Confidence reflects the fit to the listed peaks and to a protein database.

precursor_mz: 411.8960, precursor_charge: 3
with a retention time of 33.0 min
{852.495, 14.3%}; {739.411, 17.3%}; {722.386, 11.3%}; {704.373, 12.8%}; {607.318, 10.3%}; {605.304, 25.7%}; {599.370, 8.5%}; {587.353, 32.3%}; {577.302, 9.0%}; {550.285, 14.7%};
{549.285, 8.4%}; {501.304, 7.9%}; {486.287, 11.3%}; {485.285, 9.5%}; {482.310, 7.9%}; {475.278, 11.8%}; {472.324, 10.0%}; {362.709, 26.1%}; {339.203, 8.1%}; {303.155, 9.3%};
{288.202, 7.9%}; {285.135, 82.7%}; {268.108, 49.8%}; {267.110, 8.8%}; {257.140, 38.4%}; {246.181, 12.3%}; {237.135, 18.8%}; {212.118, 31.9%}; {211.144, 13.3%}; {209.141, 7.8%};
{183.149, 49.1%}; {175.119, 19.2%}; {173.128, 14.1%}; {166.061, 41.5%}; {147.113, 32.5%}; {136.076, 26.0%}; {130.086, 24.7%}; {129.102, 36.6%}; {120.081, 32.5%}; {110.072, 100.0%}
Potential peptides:
* FHPLQEHVVK - 0.99
Mods: none; Elemental formula: C58H88N16O14; Monoisotopic mass: 1232.6666 Da; Intensity explained: 64%
Peak labels:
{852.495, 14.3%} y7; {739.411, 17.3%} y6; {722.386, 11.3%} y6-NH3; {704.373, 12.8%} PLQEHV internal; {607.318, 10.3%} ?; {605.304, 25.7%} PLQEH internal; {599.370, 8.5%} ?; {587.353, 32.3%} ?; {577.302, 9.0%} ?; {550.285, 14.7%} ?;
{549.285, 8.4%} ?; {501.304, 7.9%} ?; {486.287, 11.3%} ?; {485.285, 9.5%} ?; {482.310, 7.9%} y4; {475.278, 11.8%} y8(2+); {472.324, 10.0%} ?; {362.709, 26.1%} ?; {339.203, 8.1%} PLQ internal; {303.155, 9.3%} ?;
{288.202, 7.9%} ?; {285.135, 82.7%} b2; {268.108, 49.8%} ?; {267.110, 8.8%} EH internal; {257.140, 38.4%} a2; {246.181, 12.3%} y2; {237.135, 18.8%} HV internal; {212.118, 31.9%} ?; {211.144, 13.3%} PL internal; {209.141, 7.8%} HV-CO internal;
{183.149, 49.1%} PL-CO internal; {175.119, 19.2%} ?; {173.128, 14.1%} y3(2+); {166.061, 41.5%} ?; {147.113, 32.5%} y1; {136.076, 26.0%} ?; {130.086, 24.7%} y1-NH3; {129.102, 36.6%} y1-H2O; {120.081, 32.5%} imm F; {110.072, 100.0%} imm H

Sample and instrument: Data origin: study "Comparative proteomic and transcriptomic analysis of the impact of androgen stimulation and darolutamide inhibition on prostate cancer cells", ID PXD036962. In terms of species, the sample is from Homo sapiens. Experimental condition: strain: VCaP; material: prostate cancer cell line. Peptides were generated by digestion with trypsin. Instrument used: Q Exactive Plus. Fragmentation used: HCD.